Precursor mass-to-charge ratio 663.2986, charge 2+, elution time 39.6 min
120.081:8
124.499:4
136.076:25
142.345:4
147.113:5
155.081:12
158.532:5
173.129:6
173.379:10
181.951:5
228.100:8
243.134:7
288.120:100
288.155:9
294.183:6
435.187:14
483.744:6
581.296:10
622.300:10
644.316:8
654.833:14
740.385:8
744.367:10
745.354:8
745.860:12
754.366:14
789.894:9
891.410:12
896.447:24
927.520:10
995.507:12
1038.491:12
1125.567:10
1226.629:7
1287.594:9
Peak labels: 120.081 immonium F; 136.076 immonium Y; 155.081 PG internal; 243.134 b2; 288.120 y3; 435.187 y4; 581.296 b5-H2O; 891.410 b7
Assignment: ELLNEYEFPGD
ID confidence: more likely than not

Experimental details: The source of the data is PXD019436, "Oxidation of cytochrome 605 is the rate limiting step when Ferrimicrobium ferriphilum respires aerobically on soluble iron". Source organism: Ferrimicrobium acidiphilum DSM 19497. The sample: strain: DSM 19497; material: cells. The digestion used trypsin. Instrument: Orbitrap Fusion (fragmentation by HCD).